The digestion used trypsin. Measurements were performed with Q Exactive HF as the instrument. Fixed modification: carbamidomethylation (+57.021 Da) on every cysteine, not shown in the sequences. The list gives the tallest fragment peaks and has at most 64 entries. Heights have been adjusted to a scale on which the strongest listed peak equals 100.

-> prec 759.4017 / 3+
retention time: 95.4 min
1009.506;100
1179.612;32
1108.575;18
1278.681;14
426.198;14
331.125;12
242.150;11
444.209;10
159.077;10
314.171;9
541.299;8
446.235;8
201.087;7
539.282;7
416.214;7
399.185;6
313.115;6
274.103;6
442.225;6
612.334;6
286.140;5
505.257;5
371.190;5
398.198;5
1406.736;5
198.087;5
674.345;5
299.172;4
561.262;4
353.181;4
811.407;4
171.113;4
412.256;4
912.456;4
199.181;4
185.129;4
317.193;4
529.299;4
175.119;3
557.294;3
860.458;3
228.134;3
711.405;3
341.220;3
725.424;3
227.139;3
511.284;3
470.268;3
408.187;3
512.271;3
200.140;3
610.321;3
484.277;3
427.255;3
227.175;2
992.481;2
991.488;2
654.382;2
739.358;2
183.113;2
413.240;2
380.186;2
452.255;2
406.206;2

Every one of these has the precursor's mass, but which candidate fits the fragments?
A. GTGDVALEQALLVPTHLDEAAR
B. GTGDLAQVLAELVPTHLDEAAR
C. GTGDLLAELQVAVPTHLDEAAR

Option C: GTGDLLAELQVAVPTHLDEAAR.

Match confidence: secure, 99%
Interpreted peaks: y1 175.119; y3 317.193; y4 446.235; y5 561.262; y6 674.345; y7 811.407; y7++ 406.206; y8 912.456; y9 1009.506; y9++ 505.257; y10 1108.575; y11 1179.612; y12 1278.681; y13 1406.736; y16++ 860.458; b2 159.077; b4 331.125; b5 444.209; b6 557.294; y9-H2O 991.488; y9-NH3 992.481; b3-H2O 198.087; b4-H2O 313.115; b5-H2O 426.198; b6-H2O 539.282; b7-H2O 610.321; b8-H2O 739.358; a5 416.214; a6 529.299; internal-VA 171.113; internal-LA 185.129; internal-LL-CO 199.181; internal-QV-CO 200.140; internal-AE 201.087; internal-LL 227.175; internal-QV 228.134; internal-LQ 242.150; internal-TGD 274.103; internal-GDL 286.140; internal-QVA 299.172; internal-LAE 314.171; internal-LQV 341.220; internal-ELQ-H2O 353.181; internal-ELQ 371.190; internal-LQVA 412.256; internal-DLLA 413.240; internal-LLAE 427.255